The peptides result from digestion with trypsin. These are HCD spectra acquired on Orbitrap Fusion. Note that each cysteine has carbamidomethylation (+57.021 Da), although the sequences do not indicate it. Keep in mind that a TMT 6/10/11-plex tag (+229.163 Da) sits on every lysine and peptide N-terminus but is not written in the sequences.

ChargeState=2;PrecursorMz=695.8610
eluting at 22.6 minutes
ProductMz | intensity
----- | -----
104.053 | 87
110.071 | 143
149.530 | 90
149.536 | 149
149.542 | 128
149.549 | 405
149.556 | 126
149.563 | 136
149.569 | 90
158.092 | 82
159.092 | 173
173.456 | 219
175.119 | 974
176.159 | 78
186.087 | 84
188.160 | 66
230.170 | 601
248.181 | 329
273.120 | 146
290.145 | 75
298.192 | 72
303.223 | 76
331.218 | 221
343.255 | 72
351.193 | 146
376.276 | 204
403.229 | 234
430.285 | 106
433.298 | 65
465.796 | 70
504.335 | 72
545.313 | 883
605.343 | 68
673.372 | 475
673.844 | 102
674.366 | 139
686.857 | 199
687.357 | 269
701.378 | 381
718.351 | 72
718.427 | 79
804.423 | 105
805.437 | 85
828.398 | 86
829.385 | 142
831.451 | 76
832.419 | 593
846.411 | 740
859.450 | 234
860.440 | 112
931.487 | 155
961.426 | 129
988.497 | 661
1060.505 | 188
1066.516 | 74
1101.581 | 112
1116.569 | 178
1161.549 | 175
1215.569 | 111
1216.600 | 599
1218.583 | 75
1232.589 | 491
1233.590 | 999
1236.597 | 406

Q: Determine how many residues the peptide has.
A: It contains 9 residues.

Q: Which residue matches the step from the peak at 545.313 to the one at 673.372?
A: The two peaks differ by 128.059; this matches glutamine (Q), residue mass 128.059.

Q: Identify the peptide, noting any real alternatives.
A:
1. TVDQWEIDR, probability 99%

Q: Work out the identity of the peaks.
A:
175.119 y1
545.313 b3
846.411 y6
988.497 b6
230.170 intact tag
1216.600 b8
673.372 b4
687.357 p-H2O^2 M+1
859.450 b5
403.229 y3
331.218 b1
686.857 p-H2O^2
1060.505 y8
159.092 imm W
273.120 y2-NH3
829.385 y6-NH3
1101.581 b7
430.285 b2
828.398 y6-H2O
158.092 y1-NH3
303.223 a1
831.451 a5
290.145 y2
718.351 y5

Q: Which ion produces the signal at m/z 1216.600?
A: m/z 1216.600 is due to b8, that is, the first 8 residues (TVDQWEID), charge 1+.

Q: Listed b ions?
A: b1, b2, b3, b4, b5, b6, b7 and b8.